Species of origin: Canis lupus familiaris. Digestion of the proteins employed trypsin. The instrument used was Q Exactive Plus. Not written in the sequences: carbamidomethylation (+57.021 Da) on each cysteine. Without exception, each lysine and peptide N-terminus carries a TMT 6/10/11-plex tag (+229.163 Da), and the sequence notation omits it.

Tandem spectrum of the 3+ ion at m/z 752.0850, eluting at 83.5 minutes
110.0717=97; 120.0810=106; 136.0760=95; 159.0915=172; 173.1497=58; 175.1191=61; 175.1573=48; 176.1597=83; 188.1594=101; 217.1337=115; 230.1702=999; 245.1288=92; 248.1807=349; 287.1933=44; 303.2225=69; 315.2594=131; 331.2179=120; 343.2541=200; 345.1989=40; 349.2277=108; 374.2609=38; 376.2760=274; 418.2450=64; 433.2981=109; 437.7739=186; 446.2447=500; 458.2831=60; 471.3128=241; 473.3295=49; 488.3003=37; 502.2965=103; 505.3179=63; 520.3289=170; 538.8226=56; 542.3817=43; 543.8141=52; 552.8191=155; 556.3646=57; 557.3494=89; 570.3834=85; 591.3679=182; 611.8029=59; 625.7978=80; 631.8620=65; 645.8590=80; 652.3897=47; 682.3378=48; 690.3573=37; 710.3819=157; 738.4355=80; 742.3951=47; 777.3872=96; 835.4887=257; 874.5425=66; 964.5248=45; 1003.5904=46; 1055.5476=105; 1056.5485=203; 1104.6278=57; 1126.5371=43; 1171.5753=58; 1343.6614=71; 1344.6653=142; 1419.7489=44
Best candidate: KTADETWEPFASGK, 99%
PTMs: only the fixed ones
Calculated mass: 2253.2250 Da
Precursor error: +3.6 ppm
Matched intensity: 45%
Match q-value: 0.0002
From protein: Transthyretin (TTR, A0A8C0YWX6)
Residues: 55-68
Taxon: Canis lupus
Neutral mass: 2253.233 Da
Order taken from the database: K1-D4
Labelled peaks:
y1 376.2760
y2 433.2981
y3 520.3289
y4 591.3679
y5 738.4355
y6 835.4887
y6 2+ 418.2450
y7 964.5248
b4 874.5425
b4 2+ 437.7739
b5 1003.5904
b5 2+ 502.2965
b6 1104.6278
b6 2+ 552.8191
b7 2+ 645.8590
b8 1419.7489
b8 2+ 710.3819
y10-NH3 2+ 682.3378
b6-H2O 2+ 543.8141
immonium F 120.0810
immonium W 159.0915
tag ion 230.1702